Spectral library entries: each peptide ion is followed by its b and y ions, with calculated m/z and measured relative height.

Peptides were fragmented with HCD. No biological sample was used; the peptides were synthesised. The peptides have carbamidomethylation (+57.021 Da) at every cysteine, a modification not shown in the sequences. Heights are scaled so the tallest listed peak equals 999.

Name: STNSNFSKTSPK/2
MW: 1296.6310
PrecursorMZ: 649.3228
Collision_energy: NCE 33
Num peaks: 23
147.113 140 y1
189.087 474 b2
244.166 999 y2
303.130 133 b3
331.198 456 y3
390.162 121 b4
397.724 33 y7^2
432.245 351 y4
454.745 97 y8^2
498.261 224 y9^2
504.205 55 b5
555.283 710 y10^2
560.340 156 y5
605.807 250 y11^2
647.372 635 y6
651.273 60 b6
794.441 614 y7
866.400 85 b8
908.484 672 y8
967.448 95 b9
995.516 896 y9
1054.480 187 b10
1109.559 583 y10

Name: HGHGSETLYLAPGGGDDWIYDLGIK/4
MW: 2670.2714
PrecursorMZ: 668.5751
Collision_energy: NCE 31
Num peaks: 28
147.113 169 y1
260.197 54 y2
317.218 131 y3
353.649 111 b7^2
354.700 27 y6^2
410.191 279 b8^2
411.242 38 y7^2
430.302 233 y4
491.723 699 b9^2
545.329 194 y5
548.265 370 b10^2
583.783 201 b11^2
605.243 29 b6
660.820 41 b13^2
706.290 88 b7
708.393 999 y6
753.367 611 y14^2
788.886 110 y15^2
821.477 398 y7
982.438 265 b9
982.450 265 b19^2
1007.556 78 y8
1095.522 129 b10
1122.583 48 y9
1166.559 289 b11
1237.610 40 y10
1408.674 56 y13
1505.727 32 y14

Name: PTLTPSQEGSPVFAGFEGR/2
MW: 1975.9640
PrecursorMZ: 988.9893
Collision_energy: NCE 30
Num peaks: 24
175.119 25 y1
199.108 189 b2
232.140 63 y2
312.192 181 b3
361.183 37 y3
413.239 292 b4
508.251 25 y4
510.292 24 b5
565.273 125 y5
636.310 103 y6
725.383 38 b7
782.873 297 y15^2
783.378 258 y7
833.397 119 y16^2
882.447 31 y8
979.500 384 y9
998.479 43 b10
1066.532 64 y10
1123.553 272 y11
1252.596 166 y12
1380.654 72 y13
1467.686 89 y14
1564.739 999 y15
1665.787 106 y16

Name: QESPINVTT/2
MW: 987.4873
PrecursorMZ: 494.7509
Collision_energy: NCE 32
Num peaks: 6
120.066 999 y1
221.113 701 y2
258.108 113 b2
345.140 110 b3
555.277 171 b5
669.320 287 b6

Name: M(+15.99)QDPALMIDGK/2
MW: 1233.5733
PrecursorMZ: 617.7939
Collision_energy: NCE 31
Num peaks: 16
147.113 131 y1
204.134 309 y2
276.101 340 b2
319.161 307 y3
391.128 360 b3
422.733 130 y8^2
432.245 233 y4
559.218 47 b5
563.286 332 y5
672.302 98 b6
676.370 177 y6
747.407 105 y7
803.343 25 b7
844.460 999 y8
959.487 373 y9
1087.545 26 y10

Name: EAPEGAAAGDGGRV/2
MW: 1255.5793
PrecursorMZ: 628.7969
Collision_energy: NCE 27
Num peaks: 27
118.086 1 y1
201.087 20 b2
274.187 2 y2
298.140 5 b3
331.209 3 y3
351.680 1 y8^2
388.230 35 y4
415.709 1 y10^2
427.182 7 b4
480.231 3 y11^2
484.204 7 b5
503.257 14 y5
528.757 999 y12^2
555.241 21 b6
560.279 101 y6
564.276 26 y13^2
570.257 2 b13^2
626.278 14 b7
631.316 91 y7
697.315 10 b8
702.353 95 y8
754.337 2 b9
773.390 22 y9
830.411 70 y10
869.364 1 b10
959.454 19 y11
1056.507 30 y12

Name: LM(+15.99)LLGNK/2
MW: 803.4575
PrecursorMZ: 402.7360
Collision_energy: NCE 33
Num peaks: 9
147.113 393 y1
261.127 566 b2
261.156 223 y2
318.177 769 y3
346.194 50 y6^2
374.211 270 b3
431.261 558 y4
544.345 999 y5
691.381 466 y6

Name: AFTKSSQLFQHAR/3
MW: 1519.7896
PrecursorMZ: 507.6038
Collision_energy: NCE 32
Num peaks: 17
175.119 499 y1
219.113 366 b2
246.156 297 y2
256.140 121 y4^2
329.675 159 y5^2
383.215 590 y3
493.762 116 y8^2
511.274 893 y4
537.278 532 y9^2
601.325 398 y10^2
651.849 638 y11^2
658.342 999 y5
725.383 146 y12^2
750.378 297 b7
771.426 398 y6
863.462 167 b8
1073.549 370 y9

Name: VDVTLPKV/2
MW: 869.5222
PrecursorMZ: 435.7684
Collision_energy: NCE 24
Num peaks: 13
118.086 110 y1
215.103 774 b2
246.181 66 y2
314.171 203 b3
328.721 172 y6^2
343.234 805 y3
386.234 15 y7^2
415.219 93 b4
456.318 320 y4
528.303 43 b5
557.366 906 y5
656.434 999 y6
771.461 923 y7

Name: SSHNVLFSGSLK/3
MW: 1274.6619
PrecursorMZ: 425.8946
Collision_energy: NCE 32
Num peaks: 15
147.113 284 y1
246.145 22 y5^2
260.197 209 y2
263.124 25 b5^2
312.130 259 b3
319.679 29 y6^2
347.229 131 y3
376.221 18 y7^2
404.250 308 y4
426.173 936 b4
491.282 861 y5
525.242 999 b5
638.351 998 y6
751.435 41 y7
785.394 16 b7

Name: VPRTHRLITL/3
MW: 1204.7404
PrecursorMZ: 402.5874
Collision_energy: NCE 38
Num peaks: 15
132.102 369 y1
197.128 29 b2
233.150 210 y2
296.172 11 b5^2
374.222 999 b6^2
430.764 259 b7^2
454.277 14 b4
487.306 102 b8^2
505.317 35 y8^2
537.830 18 b9^2
553.843 670 y9^2
591.336 95 b5
615.419 41 y5
752.478 60 y6
853.525 123 y7

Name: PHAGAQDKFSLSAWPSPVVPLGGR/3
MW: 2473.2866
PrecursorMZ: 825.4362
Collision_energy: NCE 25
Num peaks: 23
175.119 30 y1
235.119 117 b2
397.748 185 y8^2
489.790 270 y10^2
499.299 147 y5
576.793 34 b11^2
582.830 138 y11^2
598.367 56 y6
620.309 48 b12^2
655.828 231 b13^2
748.868 567 b14^2
794.488 193 y8
797.394 117 b15^2
805.395 34 b8
840.910 95 b16^2
881.520 102 y9
938.971 40 b18^2
978.573 999 y10
988.505 45 b19^2
1039.496 53 b10
1164.652 102 y11
1310.649 73 b13
1496.728 122 b14